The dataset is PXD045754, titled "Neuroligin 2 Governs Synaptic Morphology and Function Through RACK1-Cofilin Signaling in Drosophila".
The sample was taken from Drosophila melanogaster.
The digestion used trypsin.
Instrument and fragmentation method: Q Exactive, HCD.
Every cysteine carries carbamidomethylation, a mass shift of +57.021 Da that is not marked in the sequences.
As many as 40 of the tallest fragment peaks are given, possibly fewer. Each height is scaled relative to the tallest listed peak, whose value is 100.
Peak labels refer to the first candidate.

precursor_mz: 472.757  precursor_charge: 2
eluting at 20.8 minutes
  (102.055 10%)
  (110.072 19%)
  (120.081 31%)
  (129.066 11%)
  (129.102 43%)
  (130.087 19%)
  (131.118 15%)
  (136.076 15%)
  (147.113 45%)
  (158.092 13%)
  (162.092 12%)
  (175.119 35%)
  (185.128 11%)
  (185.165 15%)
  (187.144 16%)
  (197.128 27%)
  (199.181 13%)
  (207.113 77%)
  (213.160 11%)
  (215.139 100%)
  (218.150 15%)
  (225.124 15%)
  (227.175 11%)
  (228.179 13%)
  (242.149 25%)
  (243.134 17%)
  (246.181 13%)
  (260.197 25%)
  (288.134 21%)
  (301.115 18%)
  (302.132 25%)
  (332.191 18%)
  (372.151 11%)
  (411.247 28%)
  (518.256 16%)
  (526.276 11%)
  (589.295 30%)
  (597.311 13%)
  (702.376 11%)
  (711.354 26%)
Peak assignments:
| m/z | ion |
|---|---|
| 102.055 | a1 |
| 129.102 | y1-H2O |
| 130.087 | y1-NH3 |
| 147.113 | y1 |
| 215.139 | a2 |
| 218.150 | y2 |
| 225.124 | b2-H2O |
| 243.134 | b2 |
| 301.115 | int ADN |
| 332.191 | y3 |
| 372.151 | int AADN |
| 518.256 | y5 |
| 589.295 | y6 |
| 702.376 | y7 |
Shortlist: {"EIIAADNAK": "almost certain"}
Modifications: none
Chemical formula: C40H69N11O15
Theoretical neutral mass: 943.4975 Da
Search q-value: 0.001
Measured neutral mass: 943.499 Da
Stretches of unproven order: E1-I2, A5-D6